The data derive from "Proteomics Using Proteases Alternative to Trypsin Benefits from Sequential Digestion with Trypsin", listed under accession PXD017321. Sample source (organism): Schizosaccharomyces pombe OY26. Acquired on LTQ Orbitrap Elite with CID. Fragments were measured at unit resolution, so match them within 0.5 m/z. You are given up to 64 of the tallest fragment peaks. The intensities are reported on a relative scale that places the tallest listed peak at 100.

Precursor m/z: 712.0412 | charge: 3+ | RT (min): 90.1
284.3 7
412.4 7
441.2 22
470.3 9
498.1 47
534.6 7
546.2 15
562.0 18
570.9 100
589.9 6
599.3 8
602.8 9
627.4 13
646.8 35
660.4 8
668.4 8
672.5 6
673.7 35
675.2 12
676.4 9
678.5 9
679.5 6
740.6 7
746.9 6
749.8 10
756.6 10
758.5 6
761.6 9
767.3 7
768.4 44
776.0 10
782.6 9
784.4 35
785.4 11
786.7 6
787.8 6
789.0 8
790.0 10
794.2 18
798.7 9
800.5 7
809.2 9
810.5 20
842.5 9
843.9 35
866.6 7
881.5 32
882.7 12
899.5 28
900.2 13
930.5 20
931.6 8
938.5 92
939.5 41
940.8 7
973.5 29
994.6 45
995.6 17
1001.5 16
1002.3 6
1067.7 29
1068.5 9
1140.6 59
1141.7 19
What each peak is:
- y9, 930.5
- y11, 1140.6
- y11^2, 570.9
- y12^2, 627.4
- y19^3, 673.7
- b4, 470.3
- b7, 768.4
- b8^2, 441.2
- b9, 994.6
- b9^2, 498.1
- b10^2, 546.2
- b11^2, 602.8
- b12^2, 646.8
- b17^2, 899.5
- b18^2, 973.5
- y11-H2O^2, 562.0
- b8 or y17^2, 881.5
- y9 M+1, 931.6
- b9 M+1, 995.6
- y11 M+1, 1141.7
Possible sequences:
- DTRPAQVILPLSPNHGTFGN (very high)
Mods: none; Molecular formula: C94H148N28O29; Backbone bonds with an ion: 10 of 19; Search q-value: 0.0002; From protein: Fatty acid synthase subunit alpha (fas2, Q10289); Neutral mass: 2133.102 Da; Order taken from the database: T2-P4, A5-V7, P13-T17, G19-N20